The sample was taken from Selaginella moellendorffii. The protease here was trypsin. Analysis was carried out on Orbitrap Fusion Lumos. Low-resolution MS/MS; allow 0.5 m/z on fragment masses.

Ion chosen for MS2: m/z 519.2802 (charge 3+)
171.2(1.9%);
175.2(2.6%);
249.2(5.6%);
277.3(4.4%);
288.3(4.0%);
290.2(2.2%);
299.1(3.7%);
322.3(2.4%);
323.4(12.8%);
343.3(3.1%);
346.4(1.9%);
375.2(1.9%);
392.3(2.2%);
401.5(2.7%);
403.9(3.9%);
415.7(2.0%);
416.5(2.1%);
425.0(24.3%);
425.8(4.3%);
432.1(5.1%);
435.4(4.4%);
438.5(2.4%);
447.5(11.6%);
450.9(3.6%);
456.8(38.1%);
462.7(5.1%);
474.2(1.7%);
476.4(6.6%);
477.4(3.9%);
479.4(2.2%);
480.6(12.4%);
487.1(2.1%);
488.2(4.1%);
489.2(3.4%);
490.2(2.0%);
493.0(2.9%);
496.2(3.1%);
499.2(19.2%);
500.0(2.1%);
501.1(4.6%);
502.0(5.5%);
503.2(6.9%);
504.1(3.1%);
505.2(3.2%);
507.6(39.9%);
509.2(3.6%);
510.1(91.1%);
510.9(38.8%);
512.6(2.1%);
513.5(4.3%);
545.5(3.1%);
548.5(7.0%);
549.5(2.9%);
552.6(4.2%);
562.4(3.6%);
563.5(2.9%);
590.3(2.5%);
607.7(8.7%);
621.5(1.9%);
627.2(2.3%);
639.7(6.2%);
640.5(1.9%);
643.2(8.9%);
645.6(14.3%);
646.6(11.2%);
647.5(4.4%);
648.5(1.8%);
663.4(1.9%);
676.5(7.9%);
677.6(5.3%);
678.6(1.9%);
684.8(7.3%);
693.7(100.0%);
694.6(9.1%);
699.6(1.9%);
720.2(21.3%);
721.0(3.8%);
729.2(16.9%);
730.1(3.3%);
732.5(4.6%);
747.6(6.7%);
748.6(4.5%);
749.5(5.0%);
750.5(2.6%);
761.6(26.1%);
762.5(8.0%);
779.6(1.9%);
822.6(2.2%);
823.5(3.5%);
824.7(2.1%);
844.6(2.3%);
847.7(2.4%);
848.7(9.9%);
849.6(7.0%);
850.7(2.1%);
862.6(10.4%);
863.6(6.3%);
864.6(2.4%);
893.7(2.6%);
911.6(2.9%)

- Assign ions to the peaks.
  y1 (175.2); y2 (322.3); y5^2+ (323.4); b4 (343.3); b9-H2O^2+ (447.5); y10^2+ (607.7); y11^2+ (643.2); y5 (645.6); y12^2+ (693.7); y13^2+ (729.2); y6 (732.5)

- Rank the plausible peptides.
  1) VATATHQDSPLLFR | 0.99

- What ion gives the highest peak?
  What appears at m/z 693.7 is y12^2+, namely the last 12 residues (TATHQDSPLLFR), charge 2+.

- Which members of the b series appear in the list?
  b4.